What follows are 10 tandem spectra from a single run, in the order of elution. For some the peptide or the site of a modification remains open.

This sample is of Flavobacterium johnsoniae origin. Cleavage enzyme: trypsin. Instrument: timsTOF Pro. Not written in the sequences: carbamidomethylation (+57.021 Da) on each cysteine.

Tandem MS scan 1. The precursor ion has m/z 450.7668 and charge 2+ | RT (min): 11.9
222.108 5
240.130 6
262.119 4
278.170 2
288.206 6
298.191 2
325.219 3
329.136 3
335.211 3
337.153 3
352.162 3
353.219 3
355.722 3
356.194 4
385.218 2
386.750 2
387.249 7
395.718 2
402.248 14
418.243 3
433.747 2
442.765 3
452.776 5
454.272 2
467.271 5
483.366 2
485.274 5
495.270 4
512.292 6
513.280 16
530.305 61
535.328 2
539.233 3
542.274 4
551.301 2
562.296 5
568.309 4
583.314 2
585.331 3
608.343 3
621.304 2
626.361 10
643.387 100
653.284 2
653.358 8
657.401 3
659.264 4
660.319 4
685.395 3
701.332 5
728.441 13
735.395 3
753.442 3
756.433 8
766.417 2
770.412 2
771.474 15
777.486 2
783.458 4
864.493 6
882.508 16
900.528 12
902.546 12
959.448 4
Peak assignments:
288.206	y2
402.248	y3
530.305	y4
643.387	y5
771.474	y6
385.218	y3-17
512.292	y4-18
513.280	y4-17
626.361	y5-17
240.130	b2-18
353.219	b3-18
900.528	prec
356.194	LQN internal
Possible peptides: {"EKLQNLR": "more likely than not", "EKLQNIR": "less likely"}
I/L variants: identical fragment masses.

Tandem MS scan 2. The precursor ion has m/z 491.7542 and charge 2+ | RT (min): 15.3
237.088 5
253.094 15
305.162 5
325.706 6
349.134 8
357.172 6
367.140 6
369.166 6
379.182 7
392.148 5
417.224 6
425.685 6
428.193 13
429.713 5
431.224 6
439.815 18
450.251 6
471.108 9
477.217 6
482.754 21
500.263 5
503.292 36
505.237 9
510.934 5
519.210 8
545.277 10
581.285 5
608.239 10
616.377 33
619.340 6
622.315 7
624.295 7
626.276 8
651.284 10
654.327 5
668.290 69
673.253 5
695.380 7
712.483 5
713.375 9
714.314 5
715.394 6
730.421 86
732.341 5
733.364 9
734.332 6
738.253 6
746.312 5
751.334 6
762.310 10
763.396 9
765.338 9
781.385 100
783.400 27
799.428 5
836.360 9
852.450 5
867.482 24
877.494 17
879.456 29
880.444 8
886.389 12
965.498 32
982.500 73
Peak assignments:
503.292	y4
616.377	y5
730.421	y6
867.482	y7
253.094	b2
367.140	b3
482.754	prec-18^2
Possible peptides: {"DHNLTLNR": "almost certain"}

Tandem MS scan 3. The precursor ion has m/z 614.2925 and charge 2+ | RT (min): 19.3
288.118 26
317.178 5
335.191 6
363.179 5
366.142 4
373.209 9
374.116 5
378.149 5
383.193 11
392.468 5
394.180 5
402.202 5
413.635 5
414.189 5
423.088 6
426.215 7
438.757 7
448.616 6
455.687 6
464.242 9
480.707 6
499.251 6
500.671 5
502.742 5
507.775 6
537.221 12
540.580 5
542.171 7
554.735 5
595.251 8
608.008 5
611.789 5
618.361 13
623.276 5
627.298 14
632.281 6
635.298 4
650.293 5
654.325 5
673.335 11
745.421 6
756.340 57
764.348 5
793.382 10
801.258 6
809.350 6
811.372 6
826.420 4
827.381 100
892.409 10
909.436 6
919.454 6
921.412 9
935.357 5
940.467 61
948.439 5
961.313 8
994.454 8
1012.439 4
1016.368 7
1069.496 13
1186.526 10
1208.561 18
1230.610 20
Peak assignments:
335.191	y3
464.242	y4
627.298	y5
756.340	y6
827.381	y7
414.189	y7^2
940.467	y8
1069.496	y9
288.118	b3
764.348	b7
994.454	b9
317.178	y3-18
383.193	b4-18
Possible peptides: {"SAELAEYETSK": "almost certain"}

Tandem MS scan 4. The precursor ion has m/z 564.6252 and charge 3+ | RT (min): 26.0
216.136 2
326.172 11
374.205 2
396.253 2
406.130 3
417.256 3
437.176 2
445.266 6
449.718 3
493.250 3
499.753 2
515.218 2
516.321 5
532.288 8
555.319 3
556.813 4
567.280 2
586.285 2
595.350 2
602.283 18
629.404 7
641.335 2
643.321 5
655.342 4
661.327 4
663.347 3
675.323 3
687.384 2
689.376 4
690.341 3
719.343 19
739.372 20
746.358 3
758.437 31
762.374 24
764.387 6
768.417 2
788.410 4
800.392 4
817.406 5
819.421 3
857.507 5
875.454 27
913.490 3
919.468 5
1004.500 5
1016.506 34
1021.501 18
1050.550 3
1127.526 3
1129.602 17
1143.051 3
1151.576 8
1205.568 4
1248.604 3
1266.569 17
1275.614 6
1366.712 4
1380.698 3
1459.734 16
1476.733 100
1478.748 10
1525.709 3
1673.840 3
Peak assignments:
417.256	y3
532.288	y4
661.327	y5
762.374	y6
875.454	y7
1004.500	y8
1151.576	y9
690.341	y11^2
1476.733	y12
216.136	b2
817.406	b7
1275.614	b11
643.321	y5-18
567.280	y9-18^2
1248.604	y10-18
1459.734	y12-17
800.392	b7-17
764.387	b13-18^2
326.172	PLD internal
515.218	EDRN internal
602.283	PLDFE internal
Possible peptides: {"SKPLDFEITEDRNK": "almost certain"}

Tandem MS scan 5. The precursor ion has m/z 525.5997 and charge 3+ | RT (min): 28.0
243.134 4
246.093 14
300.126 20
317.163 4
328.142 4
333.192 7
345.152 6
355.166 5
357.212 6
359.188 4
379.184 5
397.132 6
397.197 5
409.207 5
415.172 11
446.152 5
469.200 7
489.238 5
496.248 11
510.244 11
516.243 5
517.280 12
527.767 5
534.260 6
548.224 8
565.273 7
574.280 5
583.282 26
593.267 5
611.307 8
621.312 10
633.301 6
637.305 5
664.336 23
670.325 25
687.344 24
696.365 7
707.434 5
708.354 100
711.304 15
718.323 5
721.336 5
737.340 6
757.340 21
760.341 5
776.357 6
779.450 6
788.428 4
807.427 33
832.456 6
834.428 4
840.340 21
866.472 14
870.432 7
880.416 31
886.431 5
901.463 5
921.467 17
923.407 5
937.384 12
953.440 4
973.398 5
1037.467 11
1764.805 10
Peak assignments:
333.192	y3
496.248	y4
583.282	y5
670.325	y6
757.340	y7
379.184	y7^2
870.432	y8
565.273	y5-18
687.344	b6-18
Possible peptides: {"QKGYLDLSSSYTGR": "highly likely"}

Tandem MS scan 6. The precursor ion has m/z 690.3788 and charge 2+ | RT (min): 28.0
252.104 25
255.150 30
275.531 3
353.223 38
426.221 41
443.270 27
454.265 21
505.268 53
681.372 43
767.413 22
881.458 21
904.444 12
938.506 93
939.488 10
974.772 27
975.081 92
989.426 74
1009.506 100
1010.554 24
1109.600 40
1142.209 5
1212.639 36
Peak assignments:
426.221	y3
767.413	y6
881.458	y7
1009.506	y9
505.268	y9^2
353.223	b4-18
681.372	prec-18^2
Possible peptides: {"AVTVAGNLLDHNR": "highly likely"}

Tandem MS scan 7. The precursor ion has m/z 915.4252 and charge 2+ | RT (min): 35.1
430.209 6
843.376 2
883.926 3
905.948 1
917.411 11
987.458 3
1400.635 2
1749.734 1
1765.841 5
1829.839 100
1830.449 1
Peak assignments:
987.458	y7
1400.635	y11
430.209	b3
843.376	b7
1829.839	prec
Possible peptides: {"KWDPNMAPYIYM(ox)ER": "about even"}

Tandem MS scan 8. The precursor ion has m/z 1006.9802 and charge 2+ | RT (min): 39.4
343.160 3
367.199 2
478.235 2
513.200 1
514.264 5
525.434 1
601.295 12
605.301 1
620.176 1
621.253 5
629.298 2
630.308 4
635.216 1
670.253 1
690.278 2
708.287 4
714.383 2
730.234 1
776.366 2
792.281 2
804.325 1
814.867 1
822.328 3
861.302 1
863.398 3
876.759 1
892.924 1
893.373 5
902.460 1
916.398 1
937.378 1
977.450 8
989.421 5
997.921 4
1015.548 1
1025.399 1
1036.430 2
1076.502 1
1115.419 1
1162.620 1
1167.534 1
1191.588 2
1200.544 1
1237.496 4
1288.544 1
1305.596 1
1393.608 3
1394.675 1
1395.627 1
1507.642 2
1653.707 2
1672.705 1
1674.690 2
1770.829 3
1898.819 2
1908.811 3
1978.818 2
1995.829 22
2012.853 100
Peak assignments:
601.295	y5
714.383	y6
902.460	y8
1015.548	y9
1162.620	y10
892.924	y15^2
1395.627	b12-17
Possible peptides: {"EVEESNYFLSTIPNENK": "highly likely"}

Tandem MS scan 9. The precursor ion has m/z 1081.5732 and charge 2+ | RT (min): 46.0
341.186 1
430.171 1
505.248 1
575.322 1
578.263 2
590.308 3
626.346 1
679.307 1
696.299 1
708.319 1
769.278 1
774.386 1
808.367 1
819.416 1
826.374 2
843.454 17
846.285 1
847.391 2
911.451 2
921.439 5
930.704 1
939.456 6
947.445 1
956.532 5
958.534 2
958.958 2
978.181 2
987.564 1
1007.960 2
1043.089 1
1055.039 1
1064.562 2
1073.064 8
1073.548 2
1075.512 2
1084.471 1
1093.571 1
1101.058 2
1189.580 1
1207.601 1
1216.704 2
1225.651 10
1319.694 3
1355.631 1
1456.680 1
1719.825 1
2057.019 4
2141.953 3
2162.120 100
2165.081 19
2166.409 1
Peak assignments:
590.308	y5
843.454	y8
956.532	y9
1216.704	y11
1319.694	b13
1075.512	b11-18
1189.580	b12-17
1073.064	prec-17^2
2162.120	prec
Possible peptides: {"ITGTVTDNSGFLLPGVNVTEK": "about even"}

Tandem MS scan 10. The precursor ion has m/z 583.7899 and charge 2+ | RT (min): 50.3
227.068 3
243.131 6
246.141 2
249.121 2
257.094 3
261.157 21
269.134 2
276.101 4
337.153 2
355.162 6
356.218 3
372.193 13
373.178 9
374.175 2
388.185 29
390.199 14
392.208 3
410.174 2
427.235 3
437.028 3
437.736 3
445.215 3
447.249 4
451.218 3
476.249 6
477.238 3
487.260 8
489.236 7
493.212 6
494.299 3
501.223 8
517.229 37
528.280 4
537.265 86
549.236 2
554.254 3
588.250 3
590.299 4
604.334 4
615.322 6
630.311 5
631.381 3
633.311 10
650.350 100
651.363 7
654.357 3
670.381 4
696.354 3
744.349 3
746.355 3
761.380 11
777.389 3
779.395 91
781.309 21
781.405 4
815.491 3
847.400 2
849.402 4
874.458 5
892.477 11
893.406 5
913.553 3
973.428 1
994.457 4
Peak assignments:
261.157	y2
390.199	y3
537.265	y4
269.134	y4^2
650.350	y5
779.395	y6
892.477	y7
528.280	y8^2
388.185	b3
517.229	b4
630.311	b5
777.389	b6
372.193	y3-18
373.178	y3-17
761.380	y6-18
874.458	y7-18
437.736	y7-18^2
257.094	b2-18
489.236	a4
356.218	LEI internal
Possible peptides: {"(pyro)-QYLEIFENK": "almost certain"}